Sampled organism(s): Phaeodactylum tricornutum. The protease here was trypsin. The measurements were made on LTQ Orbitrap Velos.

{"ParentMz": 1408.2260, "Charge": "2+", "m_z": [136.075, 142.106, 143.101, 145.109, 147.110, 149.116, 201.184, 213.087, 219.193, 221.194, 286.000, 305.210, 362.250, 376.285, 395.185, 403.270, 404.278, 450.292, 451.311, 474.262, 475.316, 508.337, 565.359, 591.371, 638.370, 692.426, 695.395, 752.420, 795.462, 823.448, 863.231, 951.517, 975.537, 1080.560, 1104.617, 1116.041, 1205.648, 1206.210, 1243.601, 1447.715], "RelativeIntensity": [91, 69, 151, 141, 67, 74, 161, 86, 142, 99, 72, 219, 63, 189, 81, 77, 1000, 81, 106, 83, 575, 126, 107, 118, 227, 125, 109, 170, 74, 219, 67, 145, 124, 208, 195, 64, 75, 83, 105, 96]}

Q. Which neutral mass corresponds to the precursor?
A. In daltons, 2814.437, from (m/z − 1.00728) × 2.

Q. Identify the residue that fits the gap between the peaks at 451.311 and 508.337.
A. Between the peaks lies a gap of 57.026, matching glycine (G), for which the residue mass is 57.021.

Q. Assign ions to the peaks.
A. y_1 (451.311), y_2 (508.337), b_1 (404.278), b_2 (475.316), b_3 (638.370), b_4 (695.395), b_5 (752.420), b_6 (823.448), b_7 (951.517), b_8 (1080.560), b_9 (1243.601), b_11 (1447.715), y_3-CH4SO (591.371), y_8-CH4SO (1104.617), a_1 (376.285), a_6 (795.462), PD internal (213.087), Imm-Y (136.075), cleaved tag (305.210)

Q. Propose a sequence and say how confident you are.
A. [iTRAQ8plex]-VAYGGAQEYFGVTPDVTTM[Oxidation]GK[iTRAQ8plex], confident

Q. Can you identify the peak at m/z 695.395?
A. m/z 695.395 represents b_4, namely the first 4 residues (VAYG), charge 1+.